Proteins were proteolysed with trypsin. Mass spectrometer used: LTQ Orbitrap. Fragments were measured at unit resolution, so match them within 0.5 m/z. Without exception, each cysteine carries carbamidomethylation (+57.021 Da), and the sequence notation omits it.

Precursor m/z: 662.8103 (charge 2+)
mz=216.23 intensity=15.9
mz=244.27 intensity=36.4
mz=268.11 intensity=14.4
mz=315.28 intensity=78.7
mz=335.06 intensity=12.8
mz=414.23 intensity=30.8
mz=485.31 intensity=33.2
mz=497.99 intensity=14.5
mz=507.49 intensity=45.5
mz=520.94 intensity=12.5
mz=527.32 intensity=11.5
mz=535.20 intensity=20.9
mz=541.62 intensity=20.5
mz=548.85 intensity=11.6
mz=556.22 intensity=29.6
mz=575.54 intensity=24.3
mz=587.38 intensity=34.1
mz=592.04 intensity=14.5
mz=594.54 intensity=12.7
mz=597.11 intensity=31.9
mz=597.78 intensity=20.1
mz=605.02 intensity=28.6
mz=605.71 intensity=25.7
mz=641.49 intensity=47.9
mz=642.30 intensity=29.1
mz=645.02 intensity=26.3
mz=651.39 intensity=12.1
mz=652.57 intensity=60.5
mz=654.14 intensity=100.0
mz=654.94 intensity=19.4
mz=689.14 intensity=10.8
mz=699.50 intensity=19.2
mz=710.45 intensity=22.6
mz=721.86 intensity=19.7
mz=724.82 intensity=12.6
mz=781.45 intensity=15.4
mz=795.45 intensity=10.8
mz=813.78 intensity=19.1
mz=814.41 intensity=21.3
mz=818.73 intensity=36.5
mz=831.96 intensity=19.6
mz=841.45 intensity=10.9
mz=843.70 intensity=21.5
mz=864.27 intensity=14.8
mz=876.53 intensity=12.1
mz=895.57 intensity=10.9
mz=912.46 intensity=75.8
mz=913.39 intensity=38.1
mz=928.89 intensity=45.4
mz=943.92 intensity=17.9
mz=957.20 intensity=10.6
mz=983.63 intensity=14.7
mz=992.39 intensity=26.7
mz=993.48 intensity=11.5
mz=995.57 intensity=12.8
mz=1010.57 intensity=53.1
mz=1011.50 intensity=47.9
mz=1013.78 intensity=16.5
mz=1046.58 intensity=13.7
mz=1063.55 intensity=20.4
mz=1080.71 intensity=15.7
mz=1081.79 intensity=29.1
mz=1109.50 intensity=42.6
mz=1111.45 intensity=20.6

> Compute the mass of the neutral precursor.
1323.606 Da, obtained as 2 × (m/z − 1.00728).

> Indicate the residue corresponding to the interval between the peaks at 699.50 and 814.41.
The gap is 114.91, which matches aspartate (D), residue mass 115.03.

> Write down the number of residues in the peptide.
12 amino acid residues.

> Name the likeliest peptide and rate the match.
#1 SQS[Phospho]QDLTAVAPK 95%

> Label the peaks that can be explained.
{"b2": 216.23, "y2": 244.27, "y3": 315.28, "y4": 414.23, "y5": 485.31, "b6-H3PO4": 641.49, "parent-H2O 2+": 654.14, "y7": 699.50, "y8": 814.41, "b9-H3PO4": 912.46, "b9-H3PO4 iso1": 913.39, "b10-H3PO4": 983.63, "b9-H2O": 992.39, "b9": 1010.57, "b10-H2O": 1063.55, "b11-H3PO4": 1080.71, "y10": 1109.50}

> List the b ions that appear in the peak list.
b2 and b9.

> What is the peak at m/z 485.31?
At m/z 485.31 the ion is y5, which denotes the last 5 residues (AVAPK), charge 1+.

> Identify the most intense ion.
m/z 654.14 is labelled parent-H2O 2+, which refers to the whole peptide after loss of water.